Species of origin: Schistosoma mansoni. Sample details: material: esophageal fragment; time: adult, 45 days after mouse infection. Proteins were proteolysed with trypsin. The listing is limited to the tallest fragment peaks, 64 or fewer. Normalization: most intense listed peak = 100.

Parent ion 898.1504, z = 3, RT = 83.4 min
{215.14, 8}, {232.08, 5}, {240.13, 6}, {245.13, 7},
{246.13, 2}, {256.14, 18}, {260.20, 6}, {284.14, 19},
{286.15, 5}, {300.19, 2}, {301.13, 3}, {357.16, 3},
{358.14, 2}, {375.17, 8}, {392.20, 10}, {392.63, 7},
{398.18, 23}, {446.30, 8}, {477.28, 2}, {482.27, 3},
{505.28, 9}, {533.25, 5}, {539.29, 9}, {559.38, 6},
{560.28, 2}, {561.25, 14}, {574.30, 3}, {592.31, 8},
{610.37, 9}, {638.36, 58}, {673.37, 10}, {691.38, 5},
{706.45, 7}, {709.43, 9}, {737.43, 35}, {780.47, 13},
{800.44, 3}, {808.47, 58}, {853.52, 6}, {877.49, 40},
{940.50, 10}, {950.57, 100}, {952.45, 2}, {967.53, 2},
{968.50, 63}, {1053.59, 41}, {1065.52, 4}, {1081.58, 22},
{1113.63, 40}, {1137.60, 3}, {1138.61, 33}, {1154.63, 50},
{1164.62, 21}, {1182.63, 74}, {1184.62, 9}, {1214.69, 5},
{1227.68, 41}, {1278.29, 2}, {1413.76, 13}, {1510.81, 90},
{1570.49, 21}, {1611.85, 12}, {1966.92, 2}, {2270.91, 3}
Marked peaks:
260.20	y2 +LK
446.30	y4 +SV
559.38	y5 +L
706.45	y6 +F
853.52	y7 +F
950.57	y8 +P
1113.63	y9 +Y
1227.68	y10 +N
1413.76	y11 +W
1510.81	y12 +P
1611.85	y13 +T
286.15	b2 +RE
482.27	b4 +PV
539.29	b5 +G
638.36	b6 +V
737.43	b7 +V
808.47	b8 +A
968.50	b9 +C(+57.02)
1081.58	b10 +I
1182.63	b11 +T
215.14	y4-NH3++
1164.62	b11-H2O
610.37	a6
709.43	a7
780.47	a8
940.50	a9
1053.59	a10
1154.63	a11
232.08	internal AC(+57.02)
245.13	internal PF
256.14	internal PW-CO
284.14	internal PW
300.19	internal LSV
301.13	internal WN
357.16	internal C(+57.02)IT-H2O
375.17	internal C(+57.02)IT
392.20	internal PFF
398.18	internal PWN
505.28	internal PFFL
561.25	internal PWNY
592.31	internal PFFLS
691.38	internal PFFLSV
Peptide: REPVGVVAC(+57.02)ITPWNYPFFLSVLK
How sure: 99%
Runners-up: none close
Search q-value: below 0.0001; Order taken from the database: R1-E2, P3-V4, S20-V21, L22-K23